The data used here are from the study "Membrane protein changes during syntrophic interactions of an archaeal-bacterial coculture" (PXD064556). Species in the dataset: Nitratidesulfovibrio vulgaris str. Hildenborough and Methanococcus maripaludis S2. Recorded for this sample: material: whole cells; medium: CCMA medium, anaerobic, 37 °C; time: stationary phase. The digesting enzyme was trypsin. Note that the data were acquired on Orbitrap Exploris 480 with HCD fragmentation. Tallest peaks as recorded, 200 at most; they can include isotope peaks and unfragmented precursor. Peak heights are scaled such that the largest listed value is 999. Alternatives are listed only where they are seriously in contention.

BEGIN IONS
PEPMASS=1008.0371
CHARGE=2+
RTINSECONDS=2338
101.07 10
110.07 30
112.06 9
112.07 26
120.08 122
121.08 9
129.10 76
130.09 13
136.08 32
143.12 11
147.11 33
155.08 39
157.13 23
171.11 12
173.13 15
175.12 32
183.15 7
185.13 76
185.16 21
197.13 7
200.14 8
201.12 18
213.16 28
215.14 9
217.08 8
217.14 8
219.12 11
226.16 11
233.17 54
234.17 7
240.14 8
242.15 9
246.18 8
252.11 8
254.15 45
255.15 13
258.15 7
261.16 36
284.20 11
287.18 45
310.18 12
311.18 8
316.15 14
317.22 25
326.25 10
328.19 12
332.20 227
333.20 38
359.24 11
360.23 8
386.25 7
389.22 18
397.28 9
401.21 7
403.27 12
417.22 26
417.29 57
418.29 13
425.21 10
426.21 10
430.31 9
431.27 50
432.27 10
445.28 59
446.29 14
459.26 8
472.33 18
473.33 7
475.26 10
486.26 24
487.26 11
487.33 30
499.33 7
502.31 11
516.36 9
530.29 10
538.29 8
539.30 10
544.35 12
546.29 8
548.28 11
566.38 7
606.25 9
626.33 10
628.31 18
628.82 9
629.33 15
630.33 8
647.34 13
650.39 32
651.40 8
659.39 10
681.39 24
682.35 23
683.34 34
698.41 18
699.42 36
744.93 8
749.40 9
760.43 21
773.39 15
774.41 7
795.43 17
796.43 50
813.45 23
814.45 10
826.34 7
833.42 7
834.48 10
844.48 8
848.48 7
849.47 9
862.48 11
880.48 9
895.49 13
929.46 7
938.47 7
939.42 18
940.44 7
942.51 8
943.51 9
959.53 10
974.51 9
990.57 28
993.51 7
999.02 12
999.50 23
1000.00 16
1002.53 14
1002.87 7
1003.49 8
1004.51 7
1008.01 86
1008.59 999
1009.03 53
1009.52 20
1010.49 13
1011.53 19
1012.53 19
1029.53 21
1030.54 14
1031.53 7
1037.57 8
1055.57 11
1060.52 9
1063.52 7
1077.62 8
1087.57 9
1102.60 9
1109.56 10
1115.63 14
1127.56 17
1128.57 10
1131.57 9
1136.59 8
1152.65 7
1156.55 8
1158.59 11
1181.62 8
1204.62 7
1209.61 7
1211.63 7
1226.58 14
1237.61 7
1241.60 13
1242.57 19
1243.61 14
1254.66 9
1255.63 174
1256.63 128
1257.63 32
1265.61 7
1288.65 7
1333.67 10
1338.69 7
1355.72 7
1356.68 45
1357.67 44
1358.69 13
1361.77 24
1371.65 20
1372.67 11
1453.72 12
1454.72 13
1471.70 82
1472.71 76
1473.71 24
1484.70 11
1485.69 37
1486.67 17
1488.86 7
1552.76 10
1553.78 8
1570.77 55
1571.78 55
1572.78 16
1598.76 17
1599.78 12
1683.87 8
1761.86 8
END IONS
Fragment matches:
120.08: Imm-F
121.08: Imm-F M+1
129.10: y1-H2O
130.09: y1-NH3
136.08: Imm-Y
143.12: internal-GI-CO
147.11: y1
157.13: a2
171.11: internal-GI
185.13: b2
185.16: internal-IV-CO
213.16: internal-IV
217.08: internal-DT
219.12: internal-AF
233.17: internal-FI-CO
234.17: internal-FI-CO M+1
242.15: internal-GIA
246.18: y2
261.16: internal-FI
284.20: internal-IAV
316.15: internal-VDT
317.22: y3
328.19: internal-IVD
332.20: b3
333.20: b3 M+1
417.29: a4
418.29: a4 M+1
430.31: y4
431.27: internal-AFIV
432.27: internal-AFIV M+1
445.28: b4
446.29: b4 M+1
475.26: internal-FIVD
487.33: y5
516.36: a5
544.35: b5
606.25: internal-PESEY
628.31: y11++
628.82: y11++ M+1
650.39: y6
651.40: y6 M+1
659.39: b6
760.43: b7
796.43: y7-NH3
813.45: y7
814.45: y7 M+1
833.42: y15-H2O++
942.51: y8
943.51: y8 M+1
999.02: parent-H2O++
1011.53: y9-H2O
1012.53: y9-H2O M+1
1029.53: y9
1030.54: y9 M+1
1237.61: y11-H2O
1255.63: y11
1256.63: y11 M+1
1257.63: y11 M+2
1356.68: y12
1357.67: y12 M+1
1471.70: y13
1472.71: y13 M+1
1473.71: y13 M+2
1552.76: y14-H2O
1553.78: y14-H2O M+1
1570.77: y14
1571.78: y14 M+1
1572.78: y14 M+2
1683.87: y15
Peptide: IAFIVDTPESEYYGIAVK
Estimated confidence: very likely
Calculated mass: 2014.0299 Da | Error: +14.8 ppm | Intensity explained: 45% | From protein: Amino acid ABC transporter, periplasmic amino acid-binding protein (DVU_1238, Q72CP5) | Protein positions: 196-213
Likely co-fragmented peptide: PGVYLNEDDYNFDIALR, 2+, precursor 1007.48. Ions: b2 155.08, y1 175.12, b3 254.15, y3 359.24, b4 417.22, y4 472.33, b7 773.39